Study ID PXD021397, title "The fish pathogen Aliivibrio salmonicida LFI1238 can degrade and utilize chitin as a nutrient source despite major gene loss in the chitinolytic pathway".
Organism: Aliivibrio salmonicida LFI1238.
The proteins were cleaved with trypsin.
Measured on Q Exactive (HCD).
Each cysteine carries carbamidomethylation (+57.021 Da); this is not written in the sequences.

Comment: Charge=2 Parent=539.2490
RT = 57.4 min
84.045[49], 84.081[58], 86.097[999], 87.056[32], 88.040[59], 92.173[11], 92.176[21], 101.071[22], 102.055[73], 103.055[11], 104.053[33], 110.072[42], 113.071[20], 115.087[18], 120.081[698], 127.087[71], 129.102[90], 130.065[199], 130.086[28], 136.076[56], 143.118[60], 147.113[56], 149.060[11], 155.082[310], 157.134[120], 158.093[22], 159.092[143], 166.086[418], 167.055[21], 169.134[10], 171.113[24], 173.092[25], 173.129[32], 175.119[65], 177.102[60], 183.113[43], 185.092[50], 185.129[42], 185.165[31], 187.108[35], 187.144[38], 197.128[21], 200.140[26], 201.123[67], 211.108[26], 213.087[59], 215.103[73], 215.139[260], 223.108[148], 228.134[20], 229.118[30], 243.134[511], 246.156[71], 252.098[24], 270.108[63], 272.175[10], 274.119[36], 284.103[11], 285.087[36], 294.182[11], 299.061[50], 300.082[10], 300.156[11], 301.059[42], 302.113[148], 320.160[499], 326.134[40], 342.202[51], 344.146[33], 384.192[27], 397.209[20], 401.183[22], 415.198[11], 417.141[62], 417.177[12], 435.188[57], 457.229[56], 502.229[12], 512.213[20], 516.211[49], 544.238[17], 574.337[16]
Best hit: IEVDWDPGF
Estimated confidence: secure, 99%
Mods: none; Molecular formula: C51H68N10O16; Intensity explained: 75%; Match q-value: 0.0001; Organism: Aliivibrio salmonicida; Order taken from the database: I1-E2
Marked peaks: Imm-E-H2O = 84.045, Imm-L/I = 86.097, Imm-D = 88.040, Imm-E = 102.055, Imm-F = 120.081, internal PG-CO = 127.087, internal PG = 155.082, Imm-W = 159.092, y_1 = 166.086, internal DP-CO = 185.092, internal VD-CO = 187.108, internal EV-CO = 201.123, internal EV-H2O = 211.108, internal DP = 213.087, internal VD = 215.103, a_2 = 215.139, y_2 = 223.108, internal EV = 229.118, b_2 = 243.134, internal DPG = 270.108, internal DW-CO = 274.119, internal DW = 302.113, y_3 = 320.160, internal EVD-H2O = 326.134, b_3 = 342.202, internal EVD = 344.146, internal VDW = 401.183, internal DWD = 417.141, y_4-H2O = 417.177, y_4 = 435.188, b_4 = 457.229, internal VDWD = 516.211